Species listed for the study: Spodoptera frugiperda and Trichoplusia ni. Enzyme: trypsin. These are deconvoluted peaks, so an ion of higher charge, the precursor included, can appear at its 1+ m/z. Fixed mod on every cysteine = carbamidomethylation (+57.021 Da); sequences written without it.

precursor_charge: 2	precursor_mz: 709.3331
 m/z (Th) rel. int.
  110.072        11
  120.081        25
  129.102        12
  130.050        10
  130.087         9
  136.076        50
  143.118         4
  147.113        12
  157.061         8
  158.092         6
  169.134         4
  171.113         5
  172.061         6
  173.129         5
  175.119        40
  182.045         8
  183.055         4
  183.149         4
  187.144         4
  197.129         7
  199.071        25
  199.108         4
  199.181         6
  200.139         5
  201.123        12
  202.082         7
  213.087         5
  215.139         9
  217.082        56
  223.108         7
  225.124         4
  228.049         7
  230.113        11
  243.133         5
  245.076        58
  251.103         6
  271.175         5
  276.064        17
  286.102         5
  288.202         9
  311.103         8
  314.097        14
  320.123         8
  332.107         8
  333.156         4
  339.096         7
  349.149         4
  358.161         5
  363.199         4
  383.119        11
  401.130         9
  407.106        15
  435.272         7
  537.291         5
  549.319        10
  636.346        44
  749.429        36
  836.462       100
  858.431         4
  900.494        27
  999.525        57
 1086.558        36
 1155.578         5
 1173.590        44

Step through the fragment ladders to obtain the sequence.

The precursor ion at m/z 709.3331 carries charge 2+, so its neutral mass is 1416.652 Da.

Starting from water plus a proton (19.018), the y series reads from the C-terminus:
y1 175.119: +156.101 = R
y2 288.202: +113.083 = L/I
y3 435.272: +147.070 = F
y4 549.319: +114.047 = N
y5 636.346: +87.027 = S
y6 749.429: +113.083 = L/I
y7 836.462: +87.033 = S
y8 999.525: +163.063 = Y
y9 1086.558: +87.033 = S
y10 1173.590: +87.032 = S
How far from the last y ion to MH+? 244.07 = a gap consistent with D + E, or M(+15.99) + P

Reading from the N-terminal end, the b series starts at a proton (1.007):
b2 245.076: +244.069 = a gap consistent with D + E, or M(+15.99) + P
b3 332.107: +87.031 = S

Reading, N- to C-terminus: <244.069>SSYSLSNFLR (unresolved stretches are given as masses). L stands for leucine or isoleucine, which have the same mass.

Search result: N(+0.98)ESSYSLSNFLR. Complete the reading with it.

N(+0.98)E weighs 244.070, for the gap of 244.069.
The peptide's calculated mass is 1416.652 Da.

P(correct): 85%
Annotated peaks:
120.081,immonium F
136.076,immonium Y
158.092,y1-NH3
173.129,internal SL-CO
175.119,y1
201.123,internal SL
202.082,internal SN
217.082,a2
223.108,internal SY-CO
228.049,b2-NH3
245.076,b2
251.103,internal SY
271.175,y2-NH3
288.202,y2
314.097,b3-H2O
332.107,b3
349.149,internal SNF
401.130,b4-H2O
435.272,y3
549.319,y4
636.346,y5
749.429,y6
836.462,y7
999.525,y8
1086.558,y9
1155.578,y10-H2O
1173.590,y10